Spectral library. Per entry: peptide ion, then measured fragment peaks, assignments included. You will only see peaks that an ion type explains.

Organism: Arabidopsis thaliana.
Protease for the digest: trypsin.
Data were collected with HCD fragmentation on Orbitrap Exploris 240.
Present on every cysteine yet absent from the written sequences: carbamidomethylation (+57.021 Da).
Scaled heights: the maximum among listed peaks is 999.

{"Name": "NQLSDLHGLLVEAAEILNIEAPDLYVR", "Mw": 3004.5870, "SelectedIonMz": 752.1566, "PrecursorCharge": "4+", "moz": [136.08,175.12,200.14,201.09,201.13,213.09,226.08,228.14,243.11,272.13,356.20,381.71,550.34,660.35,695.87,731.38,762.41,795.91,833.46,852.45,962.51,1189.63], "y": [999,409,228,352,218,148,221,348,504,186,137,134,193,308,249,647,807,316,519,311,911,435], "label": ["immonium Y","y1","LN-CO internal","EA internal","LS internal","PD internal","b2-NH3","LN internal","b2","EAA internal","b3","y6²⁺","y4","b12²⁺","b13²⁺","b14²⁺","y6","b15²⁺","y7","b16²⁺","y8","y10"]}
Probability: 0.99

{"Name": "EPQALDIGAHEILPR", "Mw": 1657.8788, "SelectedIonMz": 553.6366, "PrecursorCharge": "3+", "moz": [110.07,175.12,199.11,209.09,272.17,337.15,382.73,408.19,446.75,503.29,560.81,617.35,627.38,652.87,708.38,764.45,892.51], "y": [477,517,154,449,228,999,253,206,281,577,456,401,237,199,143,220,411], "label": ["immonium H","y1","a2","b2-H2O","y2","b3-H2O","y6²⁺","b4-H2O","y8²⁺","y9²⁺","y10²⁺","y11²⁺","y5","y12²⁺","y13-NH3²⁺","y6","y8"]}
Probability: 0.99